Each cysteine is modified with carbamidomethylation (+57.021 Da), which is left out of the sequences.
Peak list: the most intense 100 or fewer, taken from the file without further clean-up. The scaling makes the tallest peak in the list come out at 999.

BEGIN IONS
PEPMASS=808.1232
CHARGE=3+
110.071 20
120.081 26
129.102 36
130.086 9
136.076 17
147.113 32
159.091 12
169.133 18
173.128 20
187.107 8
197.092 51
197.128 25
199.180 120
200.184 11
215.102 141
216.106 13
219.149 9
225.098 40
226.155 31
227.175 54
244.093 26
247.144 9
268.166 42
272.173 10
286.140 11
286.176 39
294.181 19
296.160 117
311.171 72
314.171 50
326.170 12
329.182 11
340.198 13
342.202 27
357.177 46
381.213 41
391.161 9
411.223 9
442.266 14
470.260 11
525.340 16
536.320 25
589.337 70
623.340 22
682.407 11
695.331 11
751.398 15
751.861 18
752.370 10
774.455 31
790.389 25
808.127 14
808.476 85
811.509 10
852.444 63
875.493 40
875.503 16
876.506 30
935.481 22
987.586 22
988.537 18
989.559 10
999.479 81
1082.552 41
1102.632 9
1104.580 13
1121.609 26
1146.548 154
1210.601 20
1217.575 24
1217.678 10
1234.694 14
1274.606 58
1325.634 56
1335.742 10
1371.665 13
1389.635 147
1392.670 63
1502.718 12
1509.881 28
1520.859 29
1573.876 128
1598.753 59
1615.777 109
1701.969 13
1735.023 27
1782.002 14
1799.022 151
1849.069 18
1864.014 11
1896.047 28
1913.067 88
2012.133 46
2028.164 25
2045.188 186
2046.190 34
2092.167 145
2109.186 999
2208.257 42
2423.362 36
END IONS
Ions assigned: {"2109.186": "y19", "2045.188": "y19-CH4SO", "1799.022": "y16", "2092.167": "y19-NH3", "215.102": "b2", "1573.876": "y14", "296.160": "b3-H2O", "1913.067": "y17", "311.171": "int. PVN", "589.337": "y5", "197.092": "b2-H2O", "314.171": "b3", "2012.133": "y18", "2208.257": "y20", "286.176": "a3", "129.102": "y1-H2O", "2046.190": "y19-CH4SO+i", "147.113": "y1", "226.155": "int. PK", "774.455": "y7", "1509.881": "y14-CH4SO", "1896.047": "y17-NH3", "1735.023": "y16-CH4SO", "120.081": "immonium F", "197.128": "int. VP", "536.320": "int. PVNPK", "169.133": "int. VP-CO", "1849.069": "y17-CH4SO", "525.340": "y5-CH4SO", "875.503": "y8", "1782.002": "y16-NH3", "808.127": "parent^3", "216.106": "b2+i", "340.198": "int. NPK", "1701.969": "y15", "329.182": "int. NLT", "1102.632": "y10", "130.086": "y1-NH3", "411.223": "b4", "187.107": "a2"}
Candidates: {"[Acetyl]-ATVPVNPKPFLNNLTGKPVM[Oxidation]VK": "confident, 99%"}
Mods: acetylation on the N-terminus and oxidation on M20
Chemical formula: C111H184N28O30S
Explained intensity: 59%
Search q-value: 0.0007
Order not shown by the fragments: A1-T2, P9-N12, N13-L14, G16-K17, P18-V21

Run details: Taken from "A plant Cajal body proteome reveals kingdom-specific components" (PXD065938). The sample originates from Nicotiana benthamiana. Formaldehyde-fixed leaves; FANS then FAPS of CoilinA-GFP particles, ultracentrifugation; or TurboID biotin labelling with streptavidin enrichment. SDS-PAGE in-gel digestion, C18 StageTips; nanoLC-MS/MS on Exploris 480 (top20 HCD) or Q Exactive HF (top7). Conditions of this sample: material: leaf nuclear fractions and isolated Cajal bodies; extract: fluorescence-activated sorted nuclei and particles, crosslink reversed; method: label-free, Orbitrap Exploris 480, top20 HCD; pooled peak list. Cleavage enzyme: trypsin. These are deconvoluted peaks, so an ion of higher charge, the precursor included, can appear at its 1+ m/z.